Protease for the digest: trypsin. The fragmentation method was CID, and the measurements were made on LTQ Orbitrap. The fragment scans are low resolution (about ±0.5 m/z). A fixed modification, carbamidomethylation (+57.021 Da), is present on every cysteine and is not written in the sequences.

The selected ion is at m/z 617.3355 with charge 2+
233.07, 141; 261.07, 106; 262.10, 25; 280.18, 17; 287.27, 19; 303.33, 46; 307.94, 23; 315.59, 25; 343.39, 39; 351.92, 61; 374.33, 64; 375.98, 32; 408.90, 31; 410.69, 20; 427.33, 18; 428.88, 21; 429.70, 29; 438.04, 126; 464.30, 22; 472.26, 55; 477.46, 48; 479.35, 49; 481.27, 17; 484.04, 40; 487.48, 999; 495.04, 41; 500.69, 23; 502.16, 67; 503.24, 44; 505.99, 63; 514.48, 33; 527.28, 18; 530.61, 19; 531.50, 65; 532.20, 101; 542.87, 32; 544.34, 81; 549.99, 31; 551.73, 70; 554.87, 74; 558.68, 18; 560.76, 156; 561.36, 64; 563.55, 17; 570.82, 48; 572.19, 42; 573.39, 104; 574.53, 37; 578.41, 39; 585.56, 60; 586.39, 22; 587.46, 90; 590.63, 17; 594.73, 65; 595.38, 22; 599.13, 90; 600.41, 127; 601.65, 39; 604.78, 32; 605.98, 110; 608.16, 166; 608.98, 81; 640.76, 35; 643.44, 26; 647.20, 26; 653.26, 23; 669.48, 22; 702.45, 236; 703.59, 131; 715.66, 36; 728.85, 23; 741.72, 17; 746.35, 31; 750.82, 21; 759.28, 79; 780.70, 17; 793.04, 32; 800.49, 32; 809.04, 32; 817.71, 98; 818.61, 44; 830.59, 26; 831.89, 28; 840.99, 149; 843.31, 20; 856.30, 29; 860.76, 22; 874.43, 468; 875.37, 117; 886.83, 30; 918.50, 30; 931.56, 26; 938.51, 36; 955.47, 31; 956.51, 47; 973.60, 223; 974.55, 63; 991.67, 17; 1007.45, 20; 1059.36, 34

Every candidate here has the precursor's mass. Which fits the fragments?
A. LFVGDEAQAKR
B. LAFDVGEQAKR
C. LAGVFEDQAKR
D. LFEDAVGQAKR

Best fit: A
Matched fragment ions of the b and y series: 20 for A, 8 for B, 9 for C and 12 for D.

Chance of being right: 0.99
Fragment matches:
a2 233.07
b2 261.07
y2 303.33
y3 374.33
y8^2 438.04
y9^2 487.48
b5 532.20
y10^2 560.76
y5 573.39
y5+i 574.53
parent-18^2 608.16
y6 702.45
y6+i 703.59
y8 874.43
y8+i 875.37
b9 931.56
y9-18 955.47
y9-17 956.51
y9 973.60
y9+i 974.55